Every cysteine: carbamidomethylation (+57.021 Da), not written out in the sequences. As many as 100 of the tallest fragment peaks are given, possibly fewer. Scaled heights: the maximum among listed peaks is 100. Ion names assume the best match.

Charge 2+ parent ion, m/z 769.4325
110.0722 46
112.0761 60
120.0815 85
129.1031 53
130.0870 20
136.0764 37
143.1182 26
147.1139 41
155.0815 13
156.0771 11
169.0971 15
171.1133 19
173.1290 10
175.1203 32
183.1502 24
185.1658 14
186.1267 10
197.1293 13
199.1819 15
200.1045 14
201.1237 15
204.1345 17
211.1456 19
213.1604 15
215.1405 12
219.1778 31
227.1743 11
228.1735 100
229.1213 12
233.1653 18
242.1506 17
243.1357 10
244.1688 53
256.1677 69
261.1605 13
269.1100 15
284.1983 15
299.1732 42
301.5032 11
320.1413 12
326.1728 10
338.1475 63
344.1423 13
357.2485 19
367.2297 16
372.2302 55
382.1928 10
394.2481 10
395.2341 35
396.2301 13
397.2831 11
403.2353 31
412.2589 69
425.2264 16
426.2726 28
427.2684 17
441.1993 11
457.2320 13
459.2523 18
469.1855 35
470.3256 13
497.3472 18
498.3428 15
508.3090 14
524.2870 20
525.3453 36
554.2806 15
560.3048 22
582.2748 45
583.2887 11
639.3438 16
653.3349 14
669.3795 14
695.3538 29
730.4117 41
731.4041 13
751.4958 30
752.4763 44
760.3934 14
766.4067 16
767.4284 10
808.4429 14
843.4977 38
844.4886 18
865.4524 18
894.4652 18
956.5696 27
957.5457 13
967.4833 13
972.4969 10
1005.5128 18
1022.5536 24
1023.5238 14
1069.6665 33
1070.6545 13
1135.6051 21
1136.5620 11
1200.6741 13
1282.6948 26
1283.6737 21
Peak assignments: 110.0722 [imm(H)]; 129.1031 [y1-H2O]; 130.0870 [y1-NH3]; 147.1139 [y1]; 204.1345 [y2]; 284.1983 [int(ILG)]; 320.1413 [b3-H2O]; 338.1475 [b3]; 372.2302 [y4]; 382.1928 [int(HML)]; 397.2831 [int(LILG)]; 459.2523 [y5]; 469.1855 [b4]; 554.2806 [a5]; 560.3048 [y6]; 582.2748 [b5]; 669.3795 [y13^2]; 695.3538 [b6]; 730.4117 [y8]; 808.4429 [b7]; 843.4977 [y9]; 865.4524 [b8]; 956.5696 [y10]; 1069.6665 [y11]
Best hit: AEHMLILGITSPAGK
Est. probability: 0.99
Mods: none | Elemental formula: C68H116N18O20S | Precursor error: +11.1 ppm | Bond coverage: 12 of 14 | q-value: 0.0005 | Source protein: Phosphoenolpyruvate carboxykinase [GTP], mitochondrial (PCK2, Q16822) | Neutral mass: 1536.850 Da | Stretches of unproven order: A1-E2, P12-A13

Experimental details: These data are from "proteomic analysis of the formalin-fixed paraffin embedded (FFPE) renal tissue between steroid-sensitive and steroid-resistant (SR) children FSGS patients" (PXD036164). The biological source of the sample is Homo sapiens. Recorded for this sample: material: kidney biopsy, formalin-fixed paraffin-embedded; clinical group: focal segmental glomerulosclerosis (children). The enzyme used for digestion was trypsin. Tandem mass spectra were obtained on Q Exactive HF by means of HCD fragmentation.